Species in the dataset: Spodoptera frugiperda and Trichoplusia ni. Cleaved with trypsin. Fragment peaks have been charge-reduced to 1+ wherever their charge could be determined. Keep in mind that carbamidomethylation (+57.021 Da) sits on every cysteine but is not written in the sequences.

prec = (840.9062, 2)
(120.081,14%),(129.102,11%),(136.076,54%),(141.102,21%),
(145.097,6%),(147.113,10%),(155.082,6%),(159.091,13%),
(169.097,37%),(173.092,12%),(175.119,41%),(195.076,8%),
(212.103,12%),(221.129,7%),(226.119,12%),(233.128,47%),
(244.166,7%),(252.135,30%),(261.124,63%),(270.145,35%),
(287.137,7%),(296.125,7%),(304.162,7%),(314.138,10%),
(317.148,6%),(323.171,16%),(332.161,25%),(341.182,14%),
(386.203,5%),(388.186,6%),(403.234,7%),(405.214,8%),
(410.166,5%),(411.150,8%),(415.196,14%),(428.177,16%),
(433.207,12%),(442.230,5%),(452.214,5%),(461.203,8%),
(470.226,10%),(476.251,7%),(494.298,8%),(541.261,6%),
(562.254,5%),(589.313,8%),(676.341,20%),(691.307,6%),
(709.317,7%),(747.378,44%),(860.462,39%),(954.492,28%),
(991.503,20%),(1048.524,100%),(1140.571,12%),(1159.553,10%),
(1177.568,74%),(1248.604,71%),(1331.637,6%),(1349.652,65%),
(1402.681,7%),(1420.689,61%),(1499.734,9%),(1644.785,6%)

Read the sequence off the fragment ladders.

The precursor m/z of 840.9062 at charge 2+ translates to a neutral mass of 1679.798 Da.

y ions in order from the C-terminus, measured from water plus a proton (19.018):
y1 175.119: +156.101 = R
y2 304.162: +129.043 = E
y3 403.234: +99.072 = V
y4 589.313: +186.079 = W
y5 676.341: +87.028 = S
y6 747.378: +71.037 = A
y7 860.462: +113.084 = L/I
y8 991.503: +131.041 = M
y9 1048.524: +57.021 = G
y10 1177.568: +129.044 = E
y11 1248.604: +71.036 = A
y12 1349.652: +101.048 = T
y13 1420.689: +71.037 = A
From: last y ion; to: whole peptide (MH+); difference: 260.12 = a gap, perhaps L/I + M(+15.99), or P + Y

Beginning at a proton (1.007), read the b ions from the N-terminus:
b2 261.124: +260.117 = a gap, perhaps L/I + M(+15.99), or P + Y
b3 332.161: +71.037 = A
b4 433.207: +101.046 = T

These singly charged ions give only part of the sequence: (260.117 Da)ATAEGMLASWVER. Leu and Ile weigh the same, so both are written L.

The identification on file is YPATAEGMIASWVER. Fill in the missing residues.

- YP: calculated 260.116, observed 260.117
Its calculated mass is 1679.798 Da, and the precursor gives 1679.798.

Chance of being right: 99%
Peak labels: 175.119 is y1 | 304.162 is y2 | 403.234 is y3 | 589.313 is y4 | 676.341 is y5 | 747.378 is y6 | 860.462 is y7 | 991.503 is y8 | 1048.524 is y9 | 1177.568 is y10 | 1248.604 is y11 | 1349.652 is y12 | 1420.689 is y13 | 261.124 is b2 | 332.161 is b3 | 433.207 is b4 | 287.137 is y2-NH3 | 386.203 is y3-NH3 | 1159.553 is y10-H2O | 1331.637 is y12-H2O | 1402.681 is y13-H2O | 1499.734 is y14-H2O | 415.196 is b4-H2O | 233.128 is a2 | 405.214 is a4 | 141.102 is internal-PA-CO | 145.097 is internal-AT-CO | 155.082 is internal-AT-H2O | 169.097 is internal-PA | 173.092 is internal-AT | 252.135 is internal-PAT-H2O | 270.145 is internal-PAT | 341.182 is internal-PATA | 470.226 is internal-PATAE | 136.076 is immonium Y | 159.091 is immonium W